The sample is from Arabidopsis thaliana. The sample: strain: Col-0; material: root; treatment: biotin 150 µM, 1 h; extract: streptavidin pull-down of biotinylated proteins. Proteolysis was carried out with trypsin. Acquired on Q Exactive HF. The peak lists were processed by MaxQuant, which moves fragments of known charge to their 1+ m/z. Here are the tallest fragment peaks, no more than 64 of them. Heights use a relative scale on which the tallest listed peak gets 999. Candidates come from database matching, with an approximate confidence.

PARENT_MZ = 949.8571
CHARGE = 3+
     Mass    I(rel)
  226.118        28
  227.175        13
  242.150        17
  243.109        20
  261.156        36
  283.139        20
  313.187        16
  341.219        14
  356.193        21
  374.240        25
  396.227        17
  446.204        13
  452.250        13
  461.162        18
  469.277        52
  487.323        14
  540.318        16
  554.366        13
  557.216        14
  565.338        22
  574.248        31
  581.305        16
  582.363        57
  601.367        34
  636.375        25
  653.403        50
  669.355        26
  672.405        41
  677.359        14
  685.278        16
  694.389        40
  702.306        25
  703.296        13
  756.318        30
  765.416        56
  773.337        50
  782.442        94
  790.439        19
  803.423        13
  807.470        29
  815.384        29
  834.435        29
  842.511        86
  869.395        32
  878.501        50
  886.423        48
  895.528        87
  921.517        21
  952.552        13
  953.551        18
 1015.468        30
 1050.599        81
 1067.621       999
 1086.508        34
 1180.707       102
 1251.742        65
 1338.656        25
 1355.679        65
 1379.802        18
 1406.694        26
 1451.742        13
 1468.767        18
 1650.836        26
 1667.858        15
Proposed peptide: LLNQLAEIGNSSDLQALPQGLANLLNK
Probability: 0.99
Modified residues: none | Elemental formula: C124H211N35O41 | Calculated mass: 2846.5502 Da | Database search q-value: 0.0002 | Precursor neutral mass: 2846.549 Da
Peak labels:
261.156,y2
374.240,y3
487.323,y4
601.367,y5
672.405,y6
842.511,y8
1067.621,y10
1180.707,y11
1251.742,y12
1379.802,y13
227.175,b2
341.219,b3
469.277,b4
582.363,b5
653.403,b6
782.442,b7
895.528,b8
952.552,b9
1355.679,b13
1468.767,b14
1667.858,b16
953.551,y9-NH3
1050.599,y10-NH3
452.250,b4-NH3
565.338,b5-NH3
636.375,b6-NH3
765.416,b7-NH3
878.501,b8-NH3
1338.656,b13-NH3
1451.742,b14-NH3
1650.836,b16-NH3
554.366,a5
226.118,internal PQ
242.150,internal QL
243.109,internal NQ
283.139,internal PQG
313.187,internal QLA
356.193,internal LNQ
396.227,internal LPQG
581.305,internal PQGLAN